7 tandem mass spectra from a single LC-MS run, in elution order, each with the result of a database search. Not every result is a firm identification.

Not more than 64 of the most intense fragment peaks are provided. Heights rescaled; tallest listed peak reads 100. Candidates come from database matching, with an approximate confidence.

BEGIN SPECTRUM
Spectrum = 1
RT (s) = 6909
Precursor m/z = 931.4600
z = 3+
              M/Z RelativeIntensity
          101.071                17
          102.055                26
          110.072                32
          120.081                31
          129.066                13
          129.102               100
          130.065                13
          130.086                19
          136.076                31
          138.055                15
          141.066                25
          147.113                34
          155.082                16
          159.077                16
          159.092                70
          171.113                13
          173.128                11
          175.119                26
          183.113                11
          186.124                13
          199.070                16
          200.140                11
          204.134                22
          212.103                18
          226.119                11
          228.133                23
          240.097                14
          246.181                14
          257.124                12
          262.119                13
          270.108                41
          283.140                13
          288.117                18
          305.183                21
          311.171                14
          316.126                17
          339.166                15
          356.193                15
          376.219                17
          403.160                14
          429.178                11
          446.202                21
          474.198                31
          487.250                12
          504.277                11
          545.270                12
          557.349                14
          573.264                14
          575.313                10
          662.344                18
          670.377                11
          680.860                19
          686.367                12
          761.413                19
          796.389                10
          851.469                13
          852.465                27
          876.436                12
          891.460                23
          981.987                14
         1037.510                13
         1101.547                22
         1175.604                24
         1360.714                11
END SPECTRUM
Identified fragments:
y1	147.113
y2	204.134
y3	305.183
y4	376.219
y5	504.277
y6	575.313
y7	662.344
y8	761.413
y9	876.436
y13	1175.604
y15	1360.714
y15^2	680.860
y21^2	981.987
b2	159.077
b3	288.117
b4	474.198
b5	573.264
y1-H2O	129.102
y1-NH3	130.086
y2-H2O	186.124
y5-NH3	487.250
y12-NH3	1101.547
y22-NH3^2	1037.510
b2-H2O	141.066
b3-H2O	270.108
a4	446.202
a5	545.270
GL internal	171.113
VQ-CO internal	200.140
VQ internal	228.133
QQ internal	257.124
EW internal	316.126
VQQ internal	356.193
SEW internal	403.160
immonium Q	101.071
immonium E	102.055
immonium W	159.092
Leading candidate: ASEWVQQVSGLMDGKGGGKDVSAQATGK at M+1 [leaning]

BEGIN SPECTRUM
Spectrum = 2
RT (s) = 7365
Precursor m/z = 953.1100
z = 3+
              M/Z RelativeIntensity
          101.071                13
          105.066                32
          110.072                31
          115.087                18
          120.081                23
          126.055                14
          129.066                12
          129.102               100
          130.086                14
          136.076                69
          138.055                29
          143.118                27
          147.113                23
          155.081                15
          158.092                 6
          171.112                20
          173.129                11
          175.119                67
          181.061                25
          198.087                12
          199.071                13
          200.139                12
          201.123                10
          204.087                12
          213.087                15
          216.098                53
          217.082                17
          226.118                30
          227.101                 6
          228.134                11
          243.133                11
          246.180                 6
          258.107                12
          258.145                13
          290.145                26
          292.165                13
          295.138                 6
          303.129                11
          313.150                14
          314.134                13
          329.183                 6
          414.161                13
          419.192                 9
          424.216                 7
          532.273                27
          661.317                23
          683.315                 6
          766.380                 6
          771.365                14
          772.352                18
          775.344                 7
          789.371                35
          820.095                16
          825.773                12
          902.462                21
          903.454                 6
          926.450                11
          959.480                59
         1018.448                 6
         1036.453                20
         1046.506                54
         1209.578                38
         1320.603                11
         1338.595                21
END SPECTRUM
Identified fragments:
y1	175.119
y2	290.145
y3	419.192
y4	532.273
y5	661.317
y6	789.371
y7	902.462
y8	959.480
y9	1046.506
y10	1209.578
y11	1338.595
b2	216.098
b3	303.129
b9	1036.453
y1-NH3	158.092
y6-H2O	771.365
y6-NH3	772.352
y11-H2O	1320.603
b2-H2O	198.087
b2-NH3	199.071
b4-H2O	414.161
b9-H2O	1018.448
GL-CO internal	143.118
GL internal	171.112
PD internal	213.087
SE internal	217.082
PQ internal	226.118
LE internal	243.133
QE internal	258.107
SGL internal	258.145
YK internal	292.165
PQS-H2O internal	295.138
PQS internal	313.150
PDT internal	314.134
immonium Q	101.071
immonium Y	136.076
Leading candidate: SQSEYKPDTPQSGLEYSGIQELEDR at M+1 [fairly confident]
Calculated mass: 2855.3097 Da
Bond coverage: 14 of 24

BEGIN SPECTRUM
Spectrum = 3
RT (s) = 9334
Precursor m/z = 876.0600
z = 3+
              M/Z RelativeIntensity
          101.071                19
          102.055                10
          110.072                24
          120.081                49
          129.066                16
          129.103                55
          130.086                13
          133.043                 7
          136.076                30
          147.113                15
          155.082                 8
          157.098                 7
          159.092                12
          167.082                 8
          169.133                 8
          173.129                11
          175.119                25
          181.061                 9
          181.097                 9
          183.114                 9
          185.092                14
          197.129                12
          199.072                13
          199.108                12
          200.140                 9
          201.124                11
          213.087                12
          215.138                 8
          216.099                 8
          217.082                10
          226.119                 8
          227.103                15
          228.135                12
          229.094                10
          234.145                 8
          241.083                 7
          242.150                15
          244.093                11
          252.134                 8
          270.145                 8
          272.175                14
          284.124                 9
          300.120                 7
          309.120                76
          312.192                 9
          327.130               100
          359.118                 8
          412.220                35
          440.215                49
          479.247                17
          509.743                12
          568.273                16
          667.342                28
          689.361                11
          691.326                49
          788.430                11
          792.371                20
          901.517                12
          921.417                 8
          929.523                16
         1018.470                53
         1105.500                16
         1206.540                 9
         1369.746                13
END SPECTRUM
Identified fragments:
y1	147.113
y2	234.145
y5	479.247
y7	691.326
y8	792.371
y9	921.417
y10	1018.470
y10^2	509.743
y11	1105.500
y12	1206.540
b2	217.082
y1-H2O	129.103
y1-NH3	130.086
b2-H2O	199.072
b3-H2O	327.130
b4-H2O	440.215
b5-H2O	568.273
b6-H2O	667.342
a1	102.055
GA internal	129.066
SP-CO internal	157.098
SP-H2O internal	167.082
TP-H2O internal	181.097
SP internal	185.092
TP internal	199.108
QV-CO internal	200.140
PD internal	213.087
SQ internal	216.099
PE internal	227.103
QV internal	228.135
QI internal	242.150
DGA internal	244.093
PDS internal	300.120
DGAD internal	359.118
immonium Q	101.071
immonium F	120.081
Leading candidate: Q(deam)SQIQVFEDGADTTSPETPDSSASK [leaning]; else QSQ(deam)IQVFEDGADTTSPETPDSSASK [doubtful]; else QSQIQ(deam)VFEDGADTTSPETPDSSASK [doubtful]
Positional isomers that this scan does not fully resolve.

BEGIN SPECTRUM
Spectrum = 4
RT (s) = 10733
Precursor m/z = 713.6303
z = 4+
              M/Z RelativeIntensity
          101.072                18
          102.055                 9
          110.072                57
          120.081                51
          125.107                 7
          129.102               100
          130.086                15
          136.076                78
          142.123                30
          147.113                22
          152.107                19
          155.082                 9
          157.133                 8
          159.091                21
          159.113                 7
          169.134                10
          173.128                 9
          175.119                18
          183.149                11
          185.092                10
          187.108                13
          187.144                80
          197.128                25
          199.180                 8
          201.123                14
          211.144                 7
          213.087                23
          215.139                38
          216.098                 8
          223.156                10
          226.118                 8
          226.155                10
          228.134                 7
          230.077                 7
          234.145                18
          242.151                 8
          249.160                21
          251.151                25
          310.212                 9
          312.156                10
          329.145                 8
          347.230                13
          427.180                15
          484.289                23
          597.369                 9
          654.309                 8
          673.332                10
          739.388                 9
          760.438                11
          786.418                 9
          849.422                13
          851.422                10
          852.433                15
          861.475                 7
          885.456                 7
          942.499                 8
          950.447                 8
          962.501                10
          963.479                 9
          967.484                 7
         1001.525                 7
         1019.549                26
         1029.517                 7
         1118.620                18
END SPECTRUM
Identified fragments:
y1	147.113
y2	234.145
y3	347.230
y4	484.289
y5	597.369
y6	760.438
y7	861.475
y9	1019.549
y10	1118.620
b2	215.139
y1-H2O	129.102
y1-NH3	130.086
b2-H2O	197.128
b3-H2O	310.212
a2	187.144
LS-CO internal	173.128
LS internal	201.123
LH-CO internal	223.156
ND internal	230.077
LH internal	251.151
NDV internal	329.145
immonium H	110.072
immonium Y	136.076
immonium W	159.091
Leading candidate: LTIYDWDRLTKNDVVGTTYLHLSK [fairly confident]
Calculated mass: 2850.4916 Da
Precursor mass error: +0.2 ppm
Bond coverage: 10 of 23

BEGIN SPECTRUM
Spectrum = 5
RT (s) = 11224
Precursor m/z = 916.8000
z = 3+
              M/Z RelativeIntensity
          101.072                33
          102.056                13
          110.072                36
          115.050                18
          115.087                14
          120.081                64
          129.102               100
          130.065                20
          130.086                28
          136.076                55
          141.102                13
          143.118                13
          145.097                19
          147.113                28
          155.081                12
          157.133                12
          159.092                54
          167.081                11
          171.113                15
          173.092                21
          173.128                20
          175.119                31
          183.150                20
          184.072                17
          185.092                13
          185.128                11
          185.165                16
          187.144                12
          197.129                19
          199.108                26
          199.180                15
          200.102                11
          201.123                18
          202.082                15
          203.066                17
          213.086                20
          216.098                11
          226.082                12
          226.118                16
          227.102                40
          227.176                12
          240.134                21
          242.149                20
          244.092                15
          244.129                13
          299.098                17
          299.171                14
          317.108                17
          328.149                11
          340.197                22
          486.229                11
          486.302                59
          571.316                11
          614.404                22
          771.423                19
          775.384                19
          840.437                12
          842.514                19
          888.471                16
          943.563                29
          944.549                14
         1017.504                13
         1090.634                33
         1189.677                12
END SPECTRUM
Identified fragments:
y1	147.113
y5	486.302
y6	614.404
y8	842.514
y9	943.563
y10	1090.634
y11	1189.677
b2	115.050
b3	202.082
b4	317.108
y1-H2O	129.102
y1-NH3	130.086
b3-H2O	184.072
b4-H2O	299.098
GIQ internal	299.171
PET internal	328.149
KPGG internal	340.197
immonium Q	101.072
immonium E	102.056
immonium F	120.081
immonium W	159.092
Leading candidate: GGSDPETTGIQIWSEVFTVEKPGGKK at M+1 [fairly confident]; else GGSDPETTGIQ(deam)IWSEVFTVEKPGGKK [doubtful]
Deamidation and a 13C precursor both add about 1 Da.
Calculated mass: 2746.3814 Da
Bond coverage: 10 of 25

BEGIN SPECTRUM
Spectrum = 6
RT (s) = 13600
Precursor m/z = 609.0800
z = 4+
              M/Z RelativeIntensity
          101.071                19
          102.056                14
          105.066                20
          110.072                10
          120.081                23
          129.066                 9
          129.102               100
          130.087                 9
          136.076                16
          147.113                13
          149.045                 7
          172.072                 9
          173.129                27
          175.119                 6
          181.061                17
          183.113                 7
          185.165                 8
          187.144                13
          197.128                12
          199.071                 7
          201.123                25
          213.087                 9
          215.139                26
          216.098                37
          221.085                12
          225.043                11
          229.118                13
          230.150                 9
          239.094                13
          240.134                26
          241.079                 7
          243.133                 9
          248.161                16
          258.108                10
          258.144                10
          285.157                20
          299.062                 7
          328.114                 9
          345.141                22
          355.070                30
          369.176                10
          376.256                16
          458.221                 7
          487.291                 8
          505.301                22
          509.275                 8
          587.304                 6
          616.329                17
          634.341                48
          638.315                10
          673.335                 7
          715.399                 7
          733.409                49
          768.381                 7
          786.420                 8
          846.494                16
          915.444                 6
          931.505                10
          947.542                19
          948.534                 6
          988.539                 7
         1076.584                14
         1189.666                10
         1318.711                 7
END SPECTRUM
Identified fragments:
y1	147.113
y2	248.161
y3	376.256
y4	505.301
y5	634.341
y6	733.409
y7	846.494
y8	947.542
y9	1076.584
y10	1189.666
y11	1318.711
y16^2	931.505
b2	201.123
b4	458.221
y1-H2O	129.102
y1-NH3	130.087
y2-H2O	230.150
y4-H2O	487.291
y5-H2O	616.329
y6-H2O	715.399
b2-H2O	183.113
a2	173.129
IGN internal	285.157
SQE internal	345.141
immonium Q	101.071
immonium E	102.056
Leading candidate: ISQEIGNLMKEIETLVEEKTK at M+1 [fairly confident]
Calculated mass: 2431.2880 Da
Bond coverage: 14 of 20

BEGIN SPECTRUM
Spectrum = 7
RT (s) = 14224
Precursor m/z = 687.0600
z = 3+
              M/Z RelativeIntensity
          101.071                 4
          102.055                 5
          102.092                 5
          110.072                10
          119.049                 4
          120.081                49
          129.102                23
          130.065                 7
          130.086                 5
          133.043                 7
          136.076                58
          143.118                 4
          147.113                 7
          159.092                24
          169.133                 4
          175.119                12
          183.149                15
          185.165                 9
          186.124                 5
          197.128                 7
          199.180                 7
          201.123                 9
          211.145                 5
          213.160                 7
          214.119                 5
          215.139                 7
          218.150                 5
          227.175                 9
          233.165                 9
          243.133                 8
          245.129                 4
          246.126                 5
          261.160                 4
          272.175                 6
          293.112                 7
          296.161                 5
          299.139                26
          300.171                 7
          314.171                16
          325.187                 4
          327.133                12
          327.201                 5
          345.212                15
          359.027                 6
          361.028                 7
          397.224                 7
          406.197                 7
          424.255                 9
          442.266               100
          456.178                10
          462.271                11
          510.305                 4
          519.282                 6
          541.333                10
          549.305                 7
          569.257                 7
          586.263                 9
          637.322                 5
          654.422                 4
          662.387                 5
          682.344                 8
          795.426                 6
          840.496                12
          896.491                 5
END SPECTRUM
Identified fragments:
y1	147.113
y3	345.212
y4	442.266
y5	541.333
y6	654.422
y7	840.496
b2	327.133
b3	456.178
b4	569.257
b5	682.344
b6	795.426
y1-H2O	129.102
y1-NH3	130.086
y3-H2O	327.201
y4-H2O	424.255
a2	299.139
VP-CO internal	169.133
PI-CO internal	183.149
LV-CO internal	185.165
VN-CO internal	186.124
VP internal	197.128
LL-CO internal	199.180
PI internal	211.145
LV internal	213.160
VN internal	214.119
EL-CO internal	215.139
LL internal	227.175
EL internal	243.133
IW-CO internal	272.175
YE internal	293.112
PPT internal	296.161
IW internal	300.171
NPI internal	325.187
PIW internal	397.224
YEL internal	406.197
PIWL internal	510.305
YELL internal	519.282
immonium E	102.055
immonium Y	136.076
immonium W	159.092
Leading candidate: YYELLLVNPIWLVPPTK at M+1 [leaning]; else YYELLLVN(deam)PIWLVPPTK [doubtful]
Deamidation and a 13C precursor both add about 1 Da.

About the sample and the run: Sample source (organism): Homo sapiens. Sample conditions: material: primary fibroblasts; treatment: untreated control; extract: cytoplasmic fraction; method: LC-MS/MS data-dependent, Q Exactive, label-free. Digested with trypsin. Method used for fragmentation: HCD.